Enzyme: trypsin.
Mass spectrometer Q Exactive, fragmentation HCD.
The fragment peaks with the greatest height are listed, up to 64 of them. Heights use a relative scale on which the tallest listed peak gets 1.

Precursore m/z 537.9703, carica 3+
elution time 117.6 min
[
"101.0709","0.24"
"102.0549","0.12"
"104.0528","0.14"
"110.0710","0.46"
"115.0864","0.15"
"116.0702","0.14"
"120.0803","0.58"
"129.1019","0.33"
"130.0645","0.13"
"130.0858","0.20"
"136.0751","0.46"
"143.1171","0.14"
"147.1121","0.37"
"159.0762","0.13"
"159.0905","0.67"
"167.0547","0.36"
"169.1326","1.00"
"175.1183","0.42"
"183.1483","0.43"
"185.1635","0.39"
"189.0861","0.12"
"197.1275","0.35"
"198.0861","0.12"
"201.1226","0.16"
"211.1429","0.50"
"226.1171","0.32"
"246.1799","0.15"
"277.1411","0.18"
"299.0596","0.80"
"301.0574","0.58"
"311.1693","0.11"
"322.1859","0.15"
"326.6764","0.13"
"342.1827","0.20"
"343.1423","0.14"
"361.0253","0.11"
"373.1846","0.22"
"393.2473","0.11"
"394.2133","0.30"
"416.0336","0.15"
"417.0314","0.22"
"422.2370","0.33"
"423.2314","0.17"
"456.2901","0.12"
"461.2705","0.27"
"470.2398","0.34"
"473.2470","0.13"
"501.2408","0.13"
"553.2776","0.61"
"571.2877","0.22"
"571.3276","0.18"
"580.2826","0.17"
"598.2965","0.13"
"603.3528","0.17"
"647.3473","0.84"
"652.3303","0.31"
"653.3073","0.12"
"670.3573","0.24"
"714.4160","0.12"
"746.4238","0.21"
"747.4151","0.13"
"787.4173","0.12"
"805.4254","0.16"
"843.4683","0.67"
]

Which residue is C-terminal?
Lysine, written K.

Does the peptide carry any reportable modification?
No, there is none to report.

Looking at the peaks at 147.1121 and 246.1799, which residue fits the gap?
Difference 99.0678, in line with valine (V) (residue mass 99.0684).

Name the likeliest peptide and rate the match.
{"PLMQTVVPVWGSAVK": "99%"}

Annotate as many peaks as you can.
{"101.0709": "Imm-Q", "104.0528": "Imm-M", "129.1019": "y1-H2O", "130.0858": "y1-NH3", "147.1121": "y1", "159.0905": "Imm-W", "183.1483": "a2", "211.1429": "b2", "246.1799": "y2", "342.1827": "b3", "422.2370": "y8²⁺", "461.2705": "y5", "470.2398": "b4", "553.2776": "b5-H2O", "571.2877": "b5", "598.2965": "int. PVWGSA", "647.3473": "y6", "670.3573": "b6", "843.4683": "y8"}

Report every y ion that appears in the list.
y1, y2, y5, y6 and y8.

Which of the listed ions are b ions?
b2, b3, b4, b5 and b6.

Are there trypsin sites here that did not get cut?
None present.

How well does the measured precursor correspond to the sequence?
Theory gives m/z 537.9691; the error is then +2.3 ppm.